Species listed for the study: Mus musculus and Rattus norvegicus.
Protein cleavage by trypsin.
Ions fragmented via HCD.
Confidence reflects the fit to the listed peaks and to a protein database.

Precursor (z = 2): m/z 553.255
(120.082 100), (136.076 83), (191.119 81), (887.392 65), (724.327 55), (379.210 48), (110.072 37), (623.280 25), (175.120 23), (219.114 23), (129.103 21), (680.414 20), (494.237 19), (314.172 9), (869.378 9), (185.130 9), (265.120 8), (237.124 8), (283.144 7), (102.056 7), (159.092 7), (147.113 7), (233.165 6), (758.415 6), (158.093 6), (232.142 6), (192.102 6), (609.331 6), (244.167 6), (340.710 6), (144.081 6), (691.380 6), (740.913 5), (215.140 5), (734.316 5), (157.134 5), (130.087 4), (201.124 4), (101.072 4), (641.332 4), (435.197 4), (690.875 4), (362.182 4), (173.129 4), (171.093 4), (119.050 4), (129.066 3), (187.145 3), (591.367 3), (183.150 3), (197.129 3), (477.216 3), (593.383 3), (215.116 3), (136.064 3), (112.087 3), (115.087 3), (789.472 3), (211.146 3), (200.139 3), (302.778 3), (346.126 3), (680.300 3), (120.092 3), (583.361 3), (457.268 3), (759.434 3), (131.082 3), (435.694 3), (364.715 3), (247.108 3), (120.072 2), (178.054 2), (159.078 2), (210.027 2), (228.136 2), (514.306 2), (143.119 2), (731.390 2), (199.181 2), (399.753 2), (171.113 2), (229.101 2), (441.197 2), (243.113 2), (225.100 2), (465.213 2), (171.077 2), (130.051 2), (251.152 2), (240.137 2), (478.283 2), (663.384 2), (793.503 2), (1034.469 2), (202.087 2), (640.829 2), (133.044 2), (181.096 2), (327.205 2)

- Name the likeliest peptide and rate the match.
  AFYTEDFGR [0.99]

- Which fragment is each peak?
  102.056 is Imm-E; 112.087 is Imm-R-NH3; 120.082 is Imm-F; 136.076 is Imm-Y; 158.093 is y1-NH3; 175.120 is y1; 191.119 is a2; 215.116 is y2-NH3; 219.114 is b2; 232.142 is y2; 237.124 is internal YT-CO; 247.108 is internal YT-H2O; 265.120 is internal YT; 346.126 is internal TED; 362.182 is y3-NH3; 379.210 is y3; 435.197 is y7-H2O^2; 465.213 is b4-H2O; 494.237 is y4; 623.280 is y5; 724.327 is y6; 869.378 is y7-H2O; 887.392 is y7; 1034.469 is y8

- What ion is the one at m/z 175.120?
  m/z 175.120 corresponds to y1, i.e. the last residue (R), charge 1+.